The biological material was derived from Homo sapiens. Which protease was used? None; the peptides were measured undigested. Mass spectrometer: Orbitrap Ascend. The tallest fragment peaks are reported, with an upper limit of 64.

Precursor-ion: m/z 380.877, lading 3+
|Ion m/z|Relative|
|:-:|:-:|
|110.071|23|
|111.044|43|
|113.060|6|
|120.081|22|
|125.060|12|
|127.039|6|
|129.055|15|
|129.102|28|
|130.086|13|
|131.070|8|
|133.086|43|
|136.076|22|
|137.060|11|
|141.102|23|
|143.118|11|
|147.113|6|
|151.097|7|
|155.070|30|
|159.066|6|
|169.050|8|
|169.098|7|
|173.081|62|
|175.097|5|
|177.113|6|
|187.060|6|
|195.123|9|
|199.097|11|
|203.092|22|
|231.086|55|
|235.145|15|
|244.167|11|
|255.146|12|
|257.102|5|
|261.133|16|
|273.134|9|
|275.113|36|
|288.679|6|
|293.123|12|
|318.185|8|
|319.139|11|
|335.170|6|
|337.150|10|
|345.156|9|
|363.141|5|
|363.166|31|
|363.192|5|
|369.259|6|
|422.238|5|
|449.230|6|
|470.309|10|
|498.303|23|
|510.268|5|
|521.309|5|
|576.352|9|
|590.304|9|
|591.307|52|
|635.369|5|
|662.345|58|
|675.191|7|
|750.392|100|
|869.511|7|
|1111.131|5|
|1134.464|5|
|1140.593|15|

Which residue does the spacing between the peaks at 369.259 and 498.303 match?
For a gap of 129.044, the match is glutamate (E), with residue mass 129.043.

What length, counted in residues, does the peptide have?
The peptide has 9 residues.

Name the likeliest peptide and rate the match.
RVLEHDFPK, almost certain

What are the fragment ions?
- 147.11: y1
- 244.17: y2
- 369.26: b3
- 498.30: b4
- 635.37: b5
- 318.19: b5^2
- 750.39: b6
- 449.23: b7^2
- 129.10: y1-18
- 130.09: y1-17
- 120.08: b2-17^2
- 470.31: a4
- 110.07: imm H

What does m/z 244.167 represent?
It is y2 at m/z 244.167: the last 2 residues (PK), charge 1+.

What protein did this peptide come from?
FERM domain-containing protein 4A (FRMD4A, Q9P2Q2), residues 80 to 88.

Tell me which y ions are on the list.
y1 and y2.